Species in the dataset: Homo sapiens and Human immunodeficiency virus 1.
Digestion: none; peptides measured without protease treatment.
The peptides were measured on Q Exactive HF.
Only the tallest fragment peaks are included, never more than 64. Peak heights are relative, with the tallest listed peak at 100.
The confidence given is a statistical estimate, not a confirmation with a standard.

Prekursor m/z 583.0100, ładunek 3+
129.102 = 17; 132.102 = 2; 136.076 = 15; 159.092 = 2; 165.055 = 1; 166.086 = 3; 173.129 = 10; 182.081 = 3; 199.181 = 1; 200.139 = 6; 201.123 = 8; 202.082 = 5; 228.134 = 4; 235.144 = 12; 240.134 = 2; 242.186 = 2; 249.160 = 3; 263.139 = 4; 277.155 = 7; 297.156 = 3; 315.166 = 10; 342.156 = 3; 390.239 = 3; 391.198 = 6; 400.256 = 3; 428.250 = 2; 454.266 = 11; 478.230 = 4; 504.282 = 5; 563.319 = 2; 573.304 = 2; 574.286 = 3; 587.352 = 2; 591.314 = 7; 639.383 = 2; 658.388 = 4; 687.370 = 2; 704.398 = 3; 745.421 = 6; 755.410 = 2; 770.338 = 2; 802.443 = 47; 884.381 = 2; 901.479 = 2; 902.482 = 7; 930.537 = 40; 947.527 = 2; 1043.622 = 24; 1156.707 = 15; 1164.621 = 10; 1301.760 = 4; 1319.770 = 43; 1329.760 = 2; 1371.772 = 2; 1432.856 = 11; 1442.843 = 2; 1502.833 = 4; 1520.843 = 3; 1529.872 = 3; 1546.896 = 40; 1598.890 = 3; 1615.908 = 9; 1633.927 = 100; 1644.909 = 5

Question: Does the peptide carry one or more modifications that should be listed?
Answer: No modifications to list.

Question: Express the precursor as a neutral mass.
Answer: 1746.008 Da, from (m/z − 1.00728) × 3.

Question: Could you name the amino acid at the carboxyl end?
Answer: Residue: leucine or isoleucine (L/I).

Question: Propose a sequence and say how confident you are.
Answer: ISNIYLIKGSALRGEL
Confidence: 0.99
Other candidates: none in contention

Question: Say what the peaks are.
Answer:
y1	132.102
y5	587.352
y6	658.388
y7	745.421
y8	802.443
y9	930.537
y10	1043.622
y11	1156.707
y12	1319.770
y13	1432.856
y14	1546.896
y15	1633.927
b2	201.123
b3	315.166
b4	428.250
b5	591.314
b6	704.398
b15	1615.908
y12-H2O	1301.760
y14-NH3	1529.872
b3-H2O	297.156
b5-H2O	573.304
b5-NH3	574.286
b6-NH3	687.370
b15-NH3	1598.890
a2	173.129
a4	400.256
a5	563.319
int(NI-CO)	200.139
int(SN)	202.082
int(NI)	228.134
int(IK)	242.186
int(IY-CO)	249.160
int(IY)	277.155
int(IYL)	390.239
int(NIY)	391.198
int(SNIY)	478.230
int(NIYL)	504.282
immonium Y	136.076

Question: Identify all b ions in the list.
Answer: b2, b3, b4, b5, b6 and b15.